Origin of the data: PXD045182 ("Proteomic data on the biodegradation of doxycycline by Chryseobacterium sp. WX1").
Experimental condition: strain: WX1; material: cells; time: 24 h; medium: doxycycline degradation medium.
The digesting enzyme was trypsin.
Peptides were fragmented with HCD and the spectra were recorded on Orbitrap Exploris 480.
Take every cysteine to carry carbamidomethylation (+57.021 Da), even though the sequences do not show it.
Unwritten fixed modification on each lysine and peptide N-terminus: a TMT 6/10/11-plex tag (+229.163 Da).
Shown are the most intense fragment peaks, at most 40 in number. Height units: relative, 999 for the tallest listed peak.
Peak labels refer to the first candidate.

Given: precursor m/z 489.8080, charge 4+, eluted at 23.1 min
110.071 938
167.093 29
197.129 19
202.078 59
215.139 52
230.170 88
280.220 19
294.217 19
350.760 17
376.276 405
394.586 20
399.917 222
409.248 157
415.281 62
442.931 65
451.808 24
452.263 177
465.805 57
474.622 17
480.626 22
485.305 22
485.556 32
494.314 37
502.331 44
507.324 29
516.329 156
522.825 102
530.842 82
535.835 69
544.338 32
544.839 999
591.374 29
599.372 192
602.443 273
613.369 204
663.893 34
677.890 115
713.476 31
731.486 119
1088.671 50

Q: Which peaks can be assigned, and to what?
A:
| m/z | ion |
|---|---|
| 376.276 | y1 |
| 602.443 | y3 |
| 731.486 | y4 |
| 294.217 | b1(2+) |
| 350.760 | b2(2+) |
| 415.281 | b3(2+) |
| 465.805 | b4(2+) |
| 516.329 | b5(2+) |
| 1088.671 | b6 |
| 544.839 | b6(2+) |
| 613.369 | b7(2+) |
| 409.248 | b7(3+) |
| 677.890 | b8(2+) |
| 452.263 | b8(3+) |
| 713.476 | y4-H2O |
| 507.324 | b5-H2O(2+) |
| 535.835 | b6-H2O(2+) |
| 485.305 | prec-H2O(4+) |
| 485.556 | prec-NH3(4+) |
| 110.071 | immonium H |
| 230.170 | tag ion |

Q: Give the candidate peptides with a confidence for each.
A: KLETTGHEIIK
Confidence in the match: 99%
Competing matches: nothing close

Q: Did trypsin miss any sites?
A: 1 found, after K1.

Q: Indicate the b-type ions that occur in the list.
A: b1, b2, b3, b4, b5, b6, b7 and b8.

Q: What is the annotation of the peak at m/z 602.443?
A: It is y3 at m/z 602.443: the last 3 residues (IIK), charge 1+.